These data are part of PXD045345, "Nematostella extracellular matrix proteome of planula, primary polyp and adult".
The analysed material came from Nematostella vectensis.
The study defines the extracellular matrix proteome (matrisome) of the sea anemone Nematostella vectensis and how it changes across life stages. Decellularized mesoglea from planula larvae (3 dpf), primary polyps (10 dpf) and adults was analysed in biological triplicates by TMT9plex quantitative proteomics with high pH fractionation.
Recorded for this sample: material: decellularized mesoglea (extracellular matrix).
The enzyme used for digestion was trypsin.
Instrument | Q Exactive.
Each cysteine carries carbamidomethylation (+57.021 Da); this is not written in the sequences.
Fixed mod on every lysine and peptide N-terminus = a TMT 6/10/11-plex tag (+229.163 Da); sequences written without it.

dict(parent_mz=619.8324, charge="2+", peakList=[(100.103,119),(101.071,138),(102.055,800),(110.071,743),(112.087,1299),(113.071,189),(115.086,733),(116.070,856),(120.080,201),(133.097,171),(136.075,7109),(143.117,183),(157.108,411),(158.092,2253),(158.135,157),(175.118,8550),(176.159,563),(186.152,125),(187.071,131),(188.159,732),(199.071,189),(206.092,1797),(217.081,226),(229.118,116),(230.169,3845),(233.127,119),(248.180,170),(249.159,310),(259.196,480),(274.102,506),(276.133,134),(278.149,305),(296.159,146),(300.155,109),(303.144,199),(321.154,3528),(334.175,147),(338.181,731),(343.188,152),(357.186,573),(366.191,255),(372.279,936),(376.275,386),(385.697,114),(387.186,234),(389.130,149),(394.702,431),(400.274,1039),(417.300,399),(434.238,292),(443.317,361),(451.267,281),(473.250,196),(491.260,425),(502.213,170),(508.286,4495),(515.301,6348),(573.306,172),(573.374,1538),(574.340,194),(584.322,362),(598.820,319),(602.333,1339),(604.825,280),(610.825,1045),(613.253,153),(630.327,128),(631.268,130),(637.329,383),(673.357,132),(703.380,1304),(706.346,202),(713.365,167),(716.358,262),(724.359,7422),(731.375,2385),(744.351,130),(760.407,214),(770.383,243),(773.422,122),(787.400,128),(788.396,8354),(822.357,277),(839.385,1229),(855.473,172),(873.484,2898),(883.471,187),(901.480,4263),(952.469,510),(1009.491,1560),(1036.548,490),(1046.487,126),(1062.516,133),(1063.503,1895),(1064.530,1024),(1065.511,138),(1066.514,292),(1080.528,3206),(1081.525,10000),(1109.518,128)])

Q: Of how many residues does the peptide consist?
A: Residue count: 9.

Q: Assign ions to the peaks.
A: [(175.118, "y1"), (338.181, "y2"), (451.267, "y3"), (508.286, "y4"), (637.329, "y5"), (724.359, "y6"), (839.385, "y7"), (952.469, "y8"), (400.274, "b2"), (515.301, "b3"), (602.333, "b4"), (731.375, "b5"), (788.396, "b6"), (901.480, "b7"), (157.108, "y1-H2O"), (158.092, "y1-NH3"), (321.154, "y2-NH3"), (434.238, "y3-NH3"), (491.260, "y4-NH3"), (706.346, "y6-H2O"), (822.357, "y7-NH3"), (584.322, "b4-H2O"), (713.365, "b5-H2O"), (770.383, "b6-H2O"), (883.471, "b7-H2O"), (259.196, "a1"), (372.279, "a2"), (574.340, "a4"), (703.380, "a5"), (873.484, "a7"), (610.825, "parent-H2O++"), (187.071, "EG internal"), (199.071, "SE-H2O internal"), (217.081, "SE internal"), (229.118, "LD internal"), (274.102, "SEG internal"), (300.155, "EGL internal"), (334.175, "GLY internal"), (387.186, "SEGL internal"), (389.130, "DSEG internal"), (102.055, "immonium E"), (112.087, "immonium R-NH3"), (136.075, "immonium Y"), (230.169, "cleaved tag")]

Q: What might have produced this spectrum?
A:
* GLDSEGLYR [99%]

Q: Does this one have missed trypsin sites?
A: Zero.

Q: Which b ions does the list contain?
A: b2, b3, b4, b5, b6 and b7.